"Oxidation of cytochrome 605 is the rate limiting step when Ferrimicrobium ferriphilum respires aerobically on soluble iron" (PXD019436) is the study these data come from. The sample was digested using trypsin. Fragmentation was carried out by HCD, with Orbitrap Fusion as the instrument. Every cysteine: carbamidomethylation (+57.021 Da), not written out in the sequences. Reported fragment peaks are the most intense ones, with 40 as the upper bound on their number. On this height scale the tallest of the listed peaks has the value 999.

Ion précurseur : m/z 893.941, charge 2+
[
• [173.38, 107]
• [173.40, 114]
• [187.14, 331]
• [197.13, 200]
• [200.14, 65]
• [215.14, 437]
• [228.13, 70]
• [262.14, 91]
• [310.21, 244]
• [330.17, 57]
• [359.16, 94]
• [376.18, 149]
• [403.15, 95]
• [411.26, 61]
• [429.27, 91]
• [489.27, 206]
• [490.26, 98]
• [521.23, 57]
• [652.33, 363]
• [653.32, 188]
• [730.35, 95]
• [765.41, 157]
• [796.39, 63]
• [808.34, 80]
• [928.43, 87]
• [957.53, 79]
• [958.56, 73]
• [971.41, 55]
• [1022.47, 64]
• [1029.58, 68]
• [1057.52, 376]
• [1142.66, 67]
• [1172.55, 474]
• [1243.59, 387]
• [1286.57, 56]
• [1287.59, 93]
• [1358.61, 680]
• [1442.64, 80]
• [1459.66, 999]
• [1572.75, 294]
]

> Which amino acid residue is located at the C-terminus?
K, that is, lysine.

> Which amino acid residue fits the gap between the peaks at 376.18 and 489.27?
The peaks are 113.09 apart, matching leucine or isoleucine (L/I) with residue mass 113.08.

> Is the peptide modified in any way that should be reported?
Yes, it bears deamidation on N5 and deamidation on Q9.

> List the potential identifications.
LTITN[Deamidated]ADYQ[Deamidated]IYLNDK, firm

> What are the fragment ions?
262.14 [y2]; 376.18 [y3]; 489.27 [y4]; 652.33 [y5]; 765.41 [y6]; 1057.52 [y8]; 1172.55 [y9]; 1243.59 [y10]; 1358.61 [y11]; 1459.66 [y12]; 1572.75 [y13]; 215.14 [b2]; 429.27 [b4]; 1022.47 [b9]; 359.16 [y3-NH3]; 1442.64 [y12-NH3]; 197.13 [b2-H2O]; 310.21 [b3-H2O]; 411.26 [b4-H2O]; 187.14 [a2]; 200.14 [internal LN-CO]; 228.13 [internal LN]; 330.17 [internal ITN[Deamidated]]; 403.15 [internal TN[Deamidated]AD]; 521.23 [internal DYQ[Deamidated]I]

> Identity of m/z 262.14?
The ion y2 gives the peak at m/z 262.14; it corresponds to the last 2 residues (DK), charge 1+.